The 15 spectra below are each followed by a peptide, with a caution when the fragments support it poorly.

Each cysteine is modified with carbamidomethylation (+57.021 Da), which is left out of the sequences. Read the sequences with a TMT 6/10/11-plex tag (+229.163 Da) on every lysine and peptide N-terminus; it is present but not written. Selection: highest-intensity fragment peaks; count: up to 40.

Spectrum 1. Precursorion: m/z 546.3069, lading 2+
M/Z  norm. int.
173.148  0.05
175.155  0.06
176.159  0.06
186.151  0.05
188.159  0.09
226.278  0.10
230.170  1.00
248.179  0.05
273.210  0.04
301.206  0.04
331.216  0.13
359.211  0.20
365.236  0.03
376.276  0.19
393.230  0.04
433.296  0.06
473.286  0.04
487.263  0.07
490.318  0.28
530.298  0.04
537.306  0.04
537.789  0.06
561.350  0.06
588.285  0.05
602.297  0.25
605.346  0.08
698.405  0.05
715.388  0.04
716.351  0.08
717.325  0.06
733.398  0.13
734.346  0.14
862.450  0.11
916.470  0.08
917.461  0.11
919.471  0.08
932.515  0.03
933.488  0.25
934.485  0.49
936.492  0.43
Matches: no confident match
Neutral mass: 1090.599 Da

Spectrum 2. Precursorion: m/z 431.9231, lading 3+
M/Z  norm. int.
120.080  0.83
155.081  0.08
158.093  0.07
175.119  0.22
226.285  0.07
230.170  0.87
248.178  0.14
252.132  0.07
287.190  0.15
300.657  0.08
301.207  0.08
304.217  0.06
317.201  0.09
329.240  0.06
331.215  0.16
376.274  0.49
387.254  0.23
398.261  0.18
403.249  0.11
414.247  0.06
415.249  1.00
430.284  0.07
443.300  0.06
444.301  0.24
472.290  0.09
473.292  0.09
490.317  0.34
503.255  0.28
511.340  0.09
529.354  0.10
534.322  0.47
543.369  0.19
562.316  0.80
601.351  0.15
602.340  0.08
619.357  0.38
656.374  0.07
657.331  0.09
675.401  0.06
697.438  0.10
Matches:
- GQFIENK: fairly high
Calculated monoisotopic mass: 1292.7494 Da
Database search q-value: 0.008
Protein's organism: Homo sapiens
Neutral mass: 1292.747 Da
Stretches of unproven order: none
Peaks accounted for: 415.25: b2, 230.17: cleaved tag, 120.08: immonium F, 562.32: b3, 376.27: y1, 534.32: a3, 619.36: y3, 490.32: y2, 387.25: a2, 287.19: b1, 601.35: y3-H2O, 473.29: y2-NH3, 675.40: b4

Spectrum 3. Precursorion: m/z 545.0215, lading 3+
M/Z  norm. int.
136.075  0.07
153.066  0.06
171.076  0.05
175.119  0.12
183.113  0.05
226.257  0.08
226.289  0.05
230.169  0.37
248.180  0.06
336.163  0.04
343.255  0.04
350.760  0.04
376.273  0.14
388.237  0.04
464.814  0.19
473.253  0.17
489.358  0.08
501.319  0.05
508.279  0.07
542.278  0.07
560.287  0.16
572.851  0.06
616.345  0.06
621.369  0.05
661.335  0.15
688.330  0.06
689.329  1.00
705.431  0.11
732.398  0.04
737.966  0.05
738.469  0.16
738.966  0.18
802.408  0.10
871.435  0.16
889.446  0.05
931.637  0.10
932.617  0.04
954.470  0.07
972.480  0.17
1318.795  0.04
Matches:
- LKIDSEIK: fairly high
Calculated monoisotopic mass: 1632.0430 Da
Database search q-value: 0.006
Protein's organism: Homo sapiens
Neutral mass: 1632.043 Da
Stretches of unproven order: I3-D4, S5-E6
Peaks accounted for: 230.17: cleaved tag, 464.81: b4++, 376.27: y1, 705.43: y4, 489.36: y2, 572.85: b6++, 343.26: b1, 350.76: b2++

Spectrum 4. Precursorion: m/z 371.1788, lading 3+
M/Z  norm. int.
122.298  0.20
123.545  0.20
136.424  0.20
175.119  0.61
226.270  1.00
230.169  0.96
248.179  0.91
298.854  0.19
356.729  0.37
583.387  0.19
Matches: unassigned
Neutral mass: 1110.515 Da

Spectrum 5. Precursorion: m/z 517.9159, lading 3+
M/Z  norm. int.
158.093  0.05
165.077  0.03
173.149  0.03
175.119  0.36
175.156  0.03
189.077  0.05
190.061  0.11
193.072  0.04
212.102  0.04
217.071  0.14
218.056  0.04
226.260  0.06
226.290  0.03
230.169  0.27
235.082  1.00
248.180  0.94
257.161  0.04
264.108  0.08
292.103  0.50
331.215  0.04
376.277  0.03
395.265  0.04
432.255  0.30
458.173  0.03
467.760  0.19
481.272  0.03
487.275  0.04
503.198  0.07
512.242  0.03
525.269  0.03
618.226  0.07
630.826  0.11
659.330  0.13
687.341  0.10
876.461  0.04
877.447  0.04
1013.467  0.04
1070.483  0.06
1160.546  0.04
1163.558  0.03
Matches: unknown
Neutral mass: 1550.726 Da

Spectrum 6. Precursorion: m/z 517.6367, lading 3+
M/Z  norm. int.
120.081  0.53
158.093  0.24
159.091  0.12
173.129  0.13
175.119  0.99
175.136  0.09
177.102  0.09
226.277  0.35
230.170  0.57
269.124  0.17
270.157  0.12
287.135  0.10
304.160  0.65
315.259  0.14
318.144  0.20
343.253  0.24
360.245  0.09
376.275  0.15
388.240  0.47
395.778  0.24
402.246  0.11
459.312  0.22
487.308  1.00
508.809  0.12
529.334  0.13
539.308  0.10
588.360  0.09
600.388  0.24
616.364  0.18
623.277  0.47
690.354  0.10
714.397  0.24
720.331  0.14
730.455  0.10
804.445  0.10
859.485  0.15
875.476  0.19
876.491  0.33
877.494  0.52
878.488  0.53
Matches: unassigned
Neutral mass: 1549.888 Da

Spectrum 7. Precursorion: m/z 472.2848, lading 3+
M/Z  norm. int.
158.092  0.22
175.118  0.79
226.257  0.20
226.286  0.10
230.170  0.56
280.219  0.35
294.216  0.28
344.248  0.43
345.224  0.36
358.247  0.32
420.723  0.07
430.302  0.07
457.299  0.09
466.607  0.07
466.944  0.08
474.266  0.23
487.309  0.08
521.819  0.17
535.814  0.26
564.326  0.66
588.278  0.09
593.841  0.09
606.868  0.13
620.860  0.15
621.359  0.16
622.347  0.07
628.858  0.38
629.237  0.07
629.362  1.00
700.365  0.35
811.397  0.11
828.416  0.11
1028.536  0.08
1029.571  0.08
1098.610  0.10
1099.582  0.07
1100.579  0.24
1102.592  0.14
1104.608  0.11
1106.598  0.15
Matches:
- KQPEEGLR: fairly high
Calculated monoisotopic mass: 1413.8346 Da
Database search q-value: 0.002
Protein's organism: Homo sapiens
Neutral mass: 1413.833 Da
Stretches of unproven order: P3-E4
Peaks accounted for: 175.12: y1, 564.33: b6++, 230.17: cleaved tag, 345.22: y3, 700.37: y6, 358.25: b2++, 294.22: b1++, 535.81: b5++, 474.27: y4, 158.09: y1-NH3, 621.36: b7++ M+1, 620.86: b7++, 828.42: y7, 811.40: y7-NH3, 466.94: p-NH3+++ M+1, 466.61: p-NH3+++

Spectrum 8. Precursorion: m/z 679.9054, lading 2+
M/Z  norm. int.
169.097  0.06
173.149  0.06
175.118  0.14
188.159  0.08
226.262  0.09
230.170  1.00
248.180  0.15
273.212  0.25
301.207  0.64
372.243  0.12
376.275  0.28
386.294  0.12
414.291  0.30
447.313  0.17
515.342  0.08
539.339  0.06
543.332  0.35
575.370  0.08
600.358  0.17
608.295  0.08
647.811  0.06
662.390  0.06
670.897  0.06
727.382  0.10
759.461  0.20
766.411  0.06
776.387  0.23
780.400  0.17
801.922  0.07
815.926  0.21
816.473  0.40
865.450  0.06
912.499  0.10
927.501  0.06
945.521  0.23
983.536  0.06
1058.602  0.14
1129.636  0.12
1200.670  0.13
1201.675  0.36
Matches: unknown
Neutral mass: 1357.796 Da

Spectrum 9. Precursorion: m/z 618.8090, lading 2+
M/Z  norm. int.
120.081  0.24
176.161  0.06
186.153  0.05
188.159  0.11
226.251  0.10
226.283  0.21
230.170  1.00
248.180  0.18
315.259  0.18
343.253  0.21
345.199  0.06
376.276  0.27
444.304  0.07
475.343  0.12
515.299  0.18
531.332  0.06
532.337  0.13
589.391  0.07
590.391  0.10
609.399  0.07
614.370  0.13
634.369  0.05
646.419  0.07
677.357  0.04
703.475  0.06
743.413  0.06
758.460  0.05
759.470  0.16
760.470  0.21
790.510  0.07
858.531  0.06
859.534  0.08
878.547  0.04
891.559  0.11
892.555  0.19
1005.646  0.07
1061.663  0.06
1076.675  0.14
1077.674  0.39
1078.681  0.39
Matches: no peptide assigned
Neutral mass: 1235.603 Da

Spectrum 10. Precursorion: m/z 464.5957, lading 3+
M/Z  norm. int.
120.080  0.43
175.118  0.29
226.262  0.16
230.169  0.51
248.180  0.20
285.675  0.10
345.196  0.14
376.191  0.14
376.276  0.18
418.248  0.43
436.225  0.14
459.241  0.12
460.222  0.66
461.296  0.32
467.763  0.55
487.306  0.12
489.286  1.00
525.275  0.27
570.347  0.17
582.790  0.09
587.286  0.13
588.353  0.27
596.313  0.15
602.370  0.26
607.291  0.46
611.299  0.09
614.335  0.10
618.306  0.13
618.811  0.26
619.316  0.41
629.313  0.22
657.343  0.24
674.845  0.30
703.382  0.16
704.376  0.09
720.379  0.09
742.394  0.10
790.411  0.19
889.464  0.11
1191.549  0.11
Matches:
- TASISWWRR: low
Neutral mass: 1390.765 Da
Peaks accounted for: 489.29: b3, 230.17: cleaved tag, 461.30: a3, 175.12: y1, 602.37: b4, 790.41: y5, 703.38: y4

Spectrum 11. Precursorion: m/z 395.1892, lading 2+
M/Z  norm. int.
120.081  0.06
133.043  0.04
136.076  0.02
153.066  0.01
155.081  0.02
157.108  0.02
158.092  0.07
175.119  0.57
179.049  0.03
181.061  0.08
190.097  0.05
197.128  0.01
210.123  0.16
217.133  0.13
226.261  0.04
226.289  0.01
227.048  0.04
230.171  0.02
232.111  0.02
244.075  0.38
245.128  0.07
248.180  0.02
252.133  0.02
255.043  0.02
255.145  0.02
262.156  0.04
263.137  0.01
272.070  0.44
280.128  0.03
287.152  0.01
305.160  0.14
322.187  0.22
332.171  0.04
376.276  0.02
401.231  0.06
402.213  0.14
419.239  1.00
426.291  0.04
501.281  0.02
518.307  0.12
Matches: not identified
Neutral mass: 788.364 Da

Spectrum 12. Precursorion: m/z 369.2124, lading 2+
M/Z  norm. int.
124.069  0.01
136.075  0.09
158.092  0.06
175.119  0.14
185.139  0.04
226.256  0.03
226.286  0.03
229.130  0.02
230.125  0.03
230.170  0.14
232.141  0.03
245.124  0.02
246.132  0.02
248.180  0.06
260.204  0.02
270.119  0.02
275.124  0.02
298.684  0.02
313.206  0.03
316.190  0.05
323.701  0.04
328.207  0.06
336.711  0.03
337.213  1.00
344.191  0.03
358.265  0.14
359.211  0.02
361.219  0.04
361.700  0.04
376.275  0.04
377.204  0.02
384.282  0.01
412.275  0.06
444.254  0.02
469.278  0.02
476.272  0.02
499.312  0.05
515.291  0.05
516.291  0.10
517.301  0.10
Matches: no reliable match
Neutral mass: 736.410 Da

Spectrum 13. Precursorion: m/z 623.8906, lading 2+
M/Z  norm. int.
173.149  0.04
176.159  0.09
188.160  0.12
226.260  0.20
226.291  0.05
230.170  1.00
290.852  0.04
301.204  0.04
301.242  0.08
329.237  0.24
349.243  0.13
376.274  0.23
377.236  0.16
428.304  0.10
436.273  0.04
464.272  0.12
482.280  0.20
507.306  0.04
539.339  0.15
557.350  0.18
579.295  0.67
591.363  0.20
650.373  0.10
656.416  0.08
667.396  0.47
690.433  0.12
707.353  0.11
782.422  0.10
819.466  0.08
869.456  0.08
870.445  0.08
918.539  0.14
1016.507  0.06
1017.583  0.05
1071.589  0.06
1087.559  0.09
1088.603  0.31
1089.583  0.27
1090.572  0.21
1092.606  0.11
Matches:
- VVENISK: low
Neutral mass: 1245.767 Da
Peaks accounted for: 230.17: cleaved tag, 329.24: b1, 376.27: y1, 557.35: b3, 539.34: b3-H2O, 918.54: y6, 690.43: y4, 428.30: b2, 819.47: y5, 301.24: a1

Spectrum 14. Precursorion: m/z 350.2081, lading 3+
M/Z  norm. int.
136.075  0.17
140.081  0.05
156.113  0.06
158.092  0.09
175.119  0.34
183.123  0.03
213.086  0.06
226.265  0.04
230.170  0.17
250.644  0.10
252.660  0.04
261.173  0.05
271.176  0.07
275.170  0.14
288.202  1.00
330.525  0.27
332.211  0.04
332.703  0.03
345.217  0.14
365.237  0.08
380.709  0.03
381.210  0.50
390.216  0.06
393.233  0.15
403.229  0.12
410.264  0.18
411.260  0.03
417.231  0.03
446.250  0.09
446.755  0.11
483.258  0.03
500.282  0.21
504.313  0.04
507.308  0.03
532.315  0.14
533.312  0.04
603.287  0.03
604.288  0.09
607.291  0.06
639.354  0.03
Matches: none found
Neutral mass: 1047.602 Da

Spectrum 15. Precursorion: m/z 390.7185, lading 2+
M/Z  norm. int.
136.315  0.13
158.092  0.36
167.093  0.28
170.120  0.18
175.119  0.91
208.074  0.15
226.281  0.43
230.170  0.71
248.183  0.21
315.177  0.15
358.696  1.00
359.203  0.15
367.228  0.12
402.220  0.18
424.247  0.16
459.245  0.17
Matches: no reliable match
Neutral mass: 779.422 Da

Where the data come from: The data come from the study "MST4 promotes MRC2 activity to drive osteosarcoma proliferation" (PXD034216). The material is from Homo sapiens. Sample conditions: strain: SaOS-2; material: osteosarcoma cells; tmt mix: MST4 overexpression and empty vector control, three replicates each. The proteins underwent trypsin digestion. The instrument was Orbitrap Fusion, and the fragmentation method was HCD.